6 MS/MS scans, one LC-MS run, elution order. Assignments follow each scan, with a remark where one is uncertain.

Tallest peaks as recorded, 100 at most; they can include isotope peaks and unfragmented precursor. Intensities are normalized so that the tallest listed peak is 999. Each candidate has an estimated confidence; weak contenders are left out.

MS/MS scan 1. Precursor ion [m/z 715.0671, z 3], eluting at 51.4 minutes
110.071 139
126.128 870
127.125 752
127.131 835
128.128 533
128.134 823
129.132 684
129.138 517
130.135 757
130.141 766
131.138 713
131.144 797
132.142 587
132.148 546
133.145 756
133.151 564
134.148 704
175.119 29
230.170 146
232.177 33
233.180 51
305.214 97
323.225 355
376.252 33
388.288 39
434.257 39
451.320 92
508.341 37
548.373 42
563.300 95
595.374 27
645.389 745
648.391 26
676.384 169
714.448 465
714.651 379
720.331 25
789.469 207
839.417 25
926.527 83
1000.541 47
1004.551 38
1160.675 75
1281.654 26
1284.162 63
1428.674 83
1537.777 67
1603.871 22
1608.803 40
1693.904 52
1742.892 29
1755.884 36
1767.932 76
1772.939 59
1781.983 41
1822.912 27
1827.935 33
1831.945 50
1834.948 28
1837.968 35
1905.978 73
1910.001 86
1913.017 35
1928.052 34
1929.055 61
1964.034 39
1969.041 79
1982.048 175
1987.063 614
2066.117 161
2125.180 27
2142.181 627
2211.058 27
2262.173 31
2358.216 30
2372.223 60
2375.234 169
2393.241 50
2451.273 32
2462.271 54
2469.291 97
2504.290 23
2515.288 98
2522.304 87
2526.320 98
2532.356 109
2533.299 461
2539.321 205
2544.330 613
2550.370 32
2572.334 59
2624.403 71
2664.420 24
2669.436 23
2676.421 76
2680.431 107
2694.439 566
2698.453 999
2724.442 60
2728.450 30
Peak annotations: nothing assigned
Rank 1: not identified
Neutral mass: 2142.179 Da

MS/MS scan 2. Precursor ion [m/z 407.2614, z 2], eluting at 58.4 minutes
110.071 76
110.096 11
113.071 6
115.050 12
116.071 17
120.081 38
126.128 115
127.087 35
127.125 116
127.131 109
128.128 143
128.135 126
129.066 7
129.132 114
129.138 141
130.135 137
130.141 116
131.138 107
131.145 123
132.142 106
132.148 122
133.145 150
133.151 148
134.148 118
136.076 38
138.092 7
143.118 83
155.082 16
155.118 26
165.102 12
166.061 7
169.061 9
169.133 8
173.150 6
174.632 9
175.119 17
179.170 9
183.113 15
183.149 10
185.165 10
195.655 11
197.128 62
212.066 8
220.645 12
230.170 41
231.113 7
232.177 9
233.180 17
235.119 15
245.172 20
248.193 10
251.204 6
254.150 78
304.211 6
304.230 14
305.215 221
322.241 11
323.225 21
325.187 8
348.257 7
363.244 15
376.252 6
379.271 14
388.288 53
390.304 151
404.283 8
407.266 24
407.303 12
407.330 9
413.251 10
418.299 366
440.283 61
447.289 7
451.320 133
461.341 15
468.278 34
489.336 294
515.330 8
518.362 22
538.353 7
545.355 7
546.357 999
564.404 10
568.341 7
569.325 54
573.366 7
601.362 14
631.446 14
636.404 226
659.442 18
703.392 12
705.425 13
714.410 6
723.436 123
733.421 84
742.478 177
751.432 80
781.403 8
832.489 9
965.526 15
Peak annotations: nothing assigned
Rank 1: no confident match
Neutral mass: 812.508 Da

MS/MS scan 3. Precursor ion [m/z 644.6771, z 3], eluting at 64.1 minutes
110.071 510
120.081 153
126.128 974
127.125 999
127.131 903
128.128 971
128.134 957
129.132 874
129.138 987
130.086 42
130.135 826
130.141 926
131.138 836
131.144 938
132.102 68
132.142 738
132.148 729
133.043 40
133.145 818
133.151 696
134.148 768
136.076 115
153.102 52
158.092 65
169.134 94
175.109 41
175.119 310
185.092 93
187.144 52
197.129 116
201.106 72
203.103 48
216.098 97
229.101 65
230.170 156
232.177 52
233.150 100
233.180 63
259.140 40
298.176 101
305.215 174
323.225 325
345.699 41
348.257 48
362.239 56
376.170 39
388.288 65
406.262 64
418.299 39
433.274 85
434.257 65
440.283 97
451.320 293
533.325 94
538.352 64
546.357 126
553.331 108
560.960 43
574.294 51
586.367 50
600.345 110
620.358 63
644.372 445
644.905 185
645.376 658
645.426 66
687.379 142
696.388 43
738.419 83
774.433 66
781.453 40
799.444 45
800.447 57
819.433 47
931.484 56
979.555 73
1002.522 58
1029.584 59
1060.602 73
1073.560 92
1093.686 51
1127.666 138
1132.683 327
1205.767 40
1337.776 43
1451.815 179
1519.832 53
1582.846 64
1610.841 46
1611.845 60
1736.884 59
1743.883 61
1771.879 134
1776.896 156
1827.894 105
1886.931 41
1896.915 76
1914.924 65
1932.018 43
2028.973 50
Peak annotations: nothing assigned
Rank 1: no reliable match
Neutral mass: 1931.009 Da

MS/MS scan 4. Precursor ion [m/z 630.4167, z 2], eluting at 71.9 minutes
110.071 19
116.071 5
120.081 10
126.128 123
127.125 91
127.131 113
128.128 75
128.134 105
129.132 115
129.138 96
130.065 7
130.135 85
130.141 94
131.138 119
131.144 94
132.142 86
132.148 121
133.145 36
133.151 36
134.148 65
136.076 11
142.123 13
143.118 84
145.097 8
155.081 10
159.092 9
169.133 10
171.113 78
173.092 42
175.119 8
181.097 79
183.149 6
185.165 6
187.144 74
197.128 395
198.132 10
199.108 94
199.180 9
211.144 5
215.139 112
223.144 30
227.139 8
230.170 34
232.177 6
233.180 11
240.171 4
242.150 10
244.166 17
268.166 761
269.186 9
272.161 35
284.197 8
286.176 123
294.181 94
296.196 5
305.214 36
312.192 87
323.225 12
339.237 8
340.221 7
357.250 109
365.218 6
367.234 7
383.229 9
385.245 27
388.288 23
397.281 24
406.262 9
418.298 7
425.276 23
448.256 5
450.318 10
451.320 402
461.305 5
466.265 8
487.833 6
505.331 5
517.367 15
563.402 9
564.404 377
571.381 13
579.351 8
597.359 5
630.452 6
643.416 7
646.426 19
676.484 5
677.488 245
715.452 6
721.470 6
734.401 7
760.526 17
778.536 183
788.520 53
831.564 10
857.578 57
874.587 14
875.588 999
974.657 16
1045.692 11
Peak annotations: nothing assigned
Rank 1: no peptide assigned
Neutral mass: 1258.819 Da

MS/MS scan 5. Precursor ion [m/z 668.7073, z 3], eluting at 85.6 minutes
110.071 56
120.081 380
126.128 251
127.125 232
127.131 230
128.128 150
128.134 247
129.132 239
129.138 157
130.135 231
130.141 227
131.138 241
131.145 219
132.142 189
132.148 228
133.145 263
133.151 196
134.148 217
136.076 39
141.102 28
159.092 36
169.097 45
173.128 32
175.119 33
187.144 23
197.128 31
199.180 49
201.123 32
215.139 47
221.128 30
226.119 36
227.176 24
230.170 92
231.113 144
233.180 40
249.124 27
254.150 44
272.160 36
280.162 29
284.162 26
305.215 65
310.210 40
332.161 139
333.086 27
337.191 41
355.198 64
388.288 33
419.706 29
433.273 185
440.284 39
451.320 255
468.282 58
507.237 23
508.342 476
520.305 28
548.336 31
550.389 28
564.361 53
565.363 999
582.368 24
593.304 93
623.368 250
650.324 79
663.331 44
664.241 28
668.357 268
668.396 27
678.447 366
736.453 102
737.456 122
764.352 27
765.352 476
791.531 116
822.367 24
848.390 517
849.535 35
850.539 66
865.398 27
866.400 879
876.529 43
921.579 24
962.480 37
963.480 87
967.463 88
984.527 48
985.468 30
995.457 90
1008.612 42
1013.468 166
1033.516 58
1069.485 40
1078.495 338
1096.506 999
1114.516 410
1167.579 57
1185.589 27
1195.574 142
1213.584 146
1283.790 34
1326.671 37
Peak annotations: nothing assigned
Rank 1: unassigned
Neutral mass: 2003.100 Da

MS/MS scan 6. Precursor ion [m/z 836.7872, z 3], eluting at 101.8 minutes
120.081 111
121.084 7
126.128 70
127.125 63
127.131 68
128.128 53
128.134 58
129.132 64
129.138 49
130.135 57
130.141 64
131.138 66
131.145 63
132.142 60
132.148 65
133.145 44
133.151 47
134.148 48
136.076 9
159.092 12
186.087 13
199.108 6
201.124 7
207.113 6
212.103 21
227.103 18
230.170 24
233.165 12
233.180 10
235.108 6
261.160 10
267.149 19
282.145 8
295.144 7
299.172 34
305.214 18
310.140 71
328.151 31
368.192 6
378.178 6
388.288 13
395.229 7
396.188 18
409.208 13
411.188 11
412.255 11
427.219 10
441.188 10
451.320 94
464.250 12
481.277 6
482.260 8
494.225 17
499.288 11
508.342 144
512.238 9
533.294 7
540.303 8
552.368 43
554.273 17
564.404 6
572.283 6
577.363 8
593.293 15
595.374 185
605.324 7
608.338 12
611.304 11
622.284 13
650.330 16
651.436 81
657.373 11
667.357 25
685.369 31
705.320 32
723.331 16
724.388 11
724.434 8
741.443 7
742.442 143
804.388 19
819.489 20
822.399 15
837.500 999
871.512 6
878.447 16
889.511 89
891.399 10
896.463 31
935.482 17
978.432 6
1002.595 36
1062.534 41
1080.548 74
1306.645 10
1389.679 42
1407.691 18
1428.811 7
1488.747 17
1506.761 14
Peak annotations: nothing assigned
Rank 1: not identified
Neutral mass: 2507.340 Da

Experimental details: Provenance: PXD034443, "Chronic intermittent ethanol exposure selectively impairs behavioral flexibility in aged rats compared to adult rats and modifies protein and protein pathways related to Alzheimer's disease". The origin of the sample is Rattus norvegicus. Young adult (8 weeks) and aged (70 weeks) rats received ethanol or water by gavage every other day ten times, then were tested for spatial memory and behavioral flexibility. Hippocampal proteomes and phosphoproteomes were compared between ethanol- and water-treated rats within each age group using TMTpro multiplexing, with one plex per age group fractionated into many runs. Conditions of this sample: material: hippocampus; time: young adult (8 weeks old at start); tmt mix: ethanol gavage and water gavage rats; fraction: 12. The proteins had been digested by trypsin. Instrument | Q Exactive HF.